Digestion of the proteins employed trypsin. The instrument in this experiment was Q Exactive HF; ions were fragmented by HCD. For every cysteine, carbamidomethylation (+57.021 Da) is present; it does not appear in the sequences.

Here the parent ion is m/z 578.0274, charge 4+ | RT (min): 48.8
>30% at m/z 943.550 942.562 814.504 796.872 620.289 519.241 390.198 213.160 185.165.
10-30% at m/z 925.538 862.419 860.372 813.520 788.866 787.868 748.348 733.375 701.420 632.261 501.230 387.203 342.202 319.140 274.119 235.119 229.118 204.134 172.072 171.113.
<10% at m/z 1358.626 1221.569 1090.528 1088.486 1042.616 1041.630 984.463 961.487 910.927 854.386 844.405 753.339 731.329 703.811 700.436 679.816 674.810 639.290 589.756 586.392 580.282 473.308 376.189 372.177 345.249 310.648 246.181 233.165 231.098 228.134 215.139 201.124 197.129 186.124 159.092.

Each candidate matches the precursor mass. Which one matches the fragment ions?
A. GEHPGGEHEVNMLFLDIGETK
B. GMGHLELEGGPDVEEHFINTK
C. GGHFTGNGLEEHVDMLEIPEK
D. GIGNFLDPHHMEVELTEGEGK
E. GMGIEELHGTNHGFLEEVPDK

Pick D, GIGNFLDPHHMEVELTEGEGK. Number of matched b and y ions: 0 for A, 0 for B, 0 for C, 21 for D and 0 for E.

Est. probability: 99%
Peak annotations: b2+ = 171.113, y2-H2O+ = 186.124, y2+ = 204.134, b3+ = 228.134, y6++ = 310.648, internal GNF = 319.140, internal PHH = 372.177, internal FLD = 376.189, y4+ = 390.198, y5-H2O+ = 501.230, y5+ = 519.241, y6+ = 620.289, internal PHHME = 632.261, b12++ = 674.810, y12++ = 679.816, internal PHHMEV = 731.329, y7+ = 733.375, y13++ = 748.348, y14-H2O++ = 787.868, b14++ = 788.866, y14++ = 796.872, y8-H2O+ = 844.405, y15++ = 854.386, y8+ = 862.419, y16++ = 910.927, y9+ = 961.487, y17++ = 984.463, y10+ = 1090.528, y11+ = 1221.569, y12+ = 1358.626
Another precursor seems to contribute: LVELNLQVVK/2 at m/z 577.86, with b2+ = 213.160, y2+ = 246.181, b3+ = 342.202, y3+ = 345.249, y4+ = 473.308, y5+ = 586.392, y6+ = 700.436, y7+ = 813.520, y8+ = 942.562, y9+ = 1041.630